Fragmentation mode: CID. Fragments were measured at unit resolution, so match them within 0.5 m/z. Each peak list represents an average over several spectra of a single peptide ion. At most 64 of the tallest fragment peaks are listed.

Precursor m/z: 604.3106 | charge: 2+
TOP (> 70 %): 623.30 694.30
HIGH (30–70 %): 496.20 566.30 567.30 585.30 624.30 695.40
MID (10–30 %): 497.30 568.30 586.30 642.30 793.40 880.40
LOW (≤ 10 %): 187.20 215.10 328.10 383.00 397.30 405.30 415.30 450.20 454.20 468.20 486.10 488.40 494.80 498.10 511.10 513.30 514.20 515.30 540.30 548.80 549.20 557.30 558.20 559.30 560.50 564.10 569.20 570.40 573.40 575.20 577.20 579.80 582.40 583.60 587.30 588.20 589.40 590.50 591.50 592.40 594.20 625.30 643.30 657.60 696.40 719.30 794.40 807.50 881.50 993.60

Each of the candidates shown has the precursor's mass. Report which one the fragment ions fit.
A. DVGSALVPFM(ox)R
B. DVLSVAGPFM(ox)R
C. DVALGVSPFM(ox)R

Choose B, DVLSVAGPFM(ox)R. b and y ions with a match: 5 for A, 14 for B and 6 for C.

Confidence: 99%
Peak labels: {"b2": 215.10, "b3": 328.10, "y7^2 or b4-H2O": 397.30, "b4": 415.30, "b5-H2O": 496.20, "b5": 514.20, "b5 M+1": 515.30, "y4-NH3": 549.20, "a6": 557.30, "y4": 566.30, "b6": 585.30, "b6 M+1": 586.30, "y5": 623.30, "y5 M+1": 624.30, "b7": 642.30, "b7 M+1": 643.30, "y6": 694.30, "y6 M+1": 695.40, "y7": 793.40, "y7 M+1": 794.40, "y8": 880.40, "y8 M+1": 881.50, "y9": 993.60}